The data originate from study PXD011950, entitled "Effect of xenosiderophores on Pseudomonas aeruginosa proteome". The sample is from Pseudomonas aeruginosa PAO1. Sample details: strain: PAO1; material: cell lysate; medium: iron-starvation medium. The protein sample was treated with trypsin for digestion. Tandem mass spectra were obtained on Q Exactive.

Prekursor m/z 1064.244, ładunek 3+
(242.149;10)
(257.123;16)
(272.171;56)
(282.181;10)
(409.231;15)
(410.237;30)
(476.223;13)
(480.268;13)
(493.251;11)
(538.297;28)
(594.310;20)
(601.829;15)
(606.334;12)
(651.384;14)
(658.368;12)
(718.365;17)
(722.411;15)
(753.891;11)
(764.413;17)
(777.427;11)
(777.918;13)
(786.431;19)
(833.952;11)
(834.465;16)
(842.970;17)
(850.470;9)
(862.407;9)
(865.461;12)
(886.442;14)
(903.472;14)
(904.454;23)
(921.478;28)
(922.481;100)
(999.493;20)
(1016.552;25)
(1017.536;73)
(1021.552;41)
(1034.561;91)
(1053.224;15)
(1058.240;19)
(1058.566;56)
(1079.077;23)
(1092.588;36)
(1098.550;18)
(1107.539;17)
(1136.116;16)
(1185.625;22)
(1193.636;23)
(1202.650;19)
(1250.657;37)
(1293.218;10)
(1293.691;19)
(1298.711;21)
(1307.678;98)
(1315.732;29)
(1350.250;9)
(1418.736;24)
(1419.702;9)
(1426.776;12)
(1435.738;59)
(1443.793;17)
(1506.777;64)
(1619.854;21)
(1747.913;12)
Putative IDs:
1. QAGVHIESVLPALQQLAQGGTAVGTGINAHPR - almost certain, 99%
PTMs: none
Calculated monoisotopic mass: 3189.7007 Da
Matched intensity: 85%
Organism: Pseudomonas aeruginosa
Observed mass: 3189.710 Da
Assignments: 242.149 -> int. LQ; 257.123 -> b3; 272.171 -> y2; 282.181 -> int. LPA; 409.231 -> y3; 410.237 -> int. PALQ; 476.223 -> b5-NH3; 480.268 -> y4; 493.251 -> b5; 538.297 -> int. PALQQ; 594.310 -> y5; 601.829 -> b12++; 606.334 -> b6; 651.384 -> int. PALQQL; 658.368 -> b13++; 753.891 -> y16++; 764.413 -> y7; 777.427 -> b15-H2O++; 777.918 -> b15-NH3++; 786.431 -> b15++; 834.465 -> b16-NH3++; 842.970 -> b16++; 865.461 -> y8; 903.472 -> b9-H2O; 904.454 -> b9-NH3; 921.478 -> b9; 922.481 -> y9; 1016.552 -> b10-H2O; 1017.536 -> b10-NH3; 1021.552 -> y10; 1034.561 -> b10; 1058.240 -> precursor-H2O+++; 1058.566 -> precursor-NH3+++; 1079.077 -> y22++; 1092.588 -> y11; 1185.625 -> b12-NH3; 1193.636 -> y12; 1202.650 -> b12; 1250.657 -> y13; 1298.711 -> b13-NH3; 1307.678 -> y14; 1315.732 -> b13; 1426.776 -> b14-NH3; 1435.738 -> y15; 1443.793 -> b14; 1506.777 -> y16; 1619.854 -> y17; 1747.913 -> y18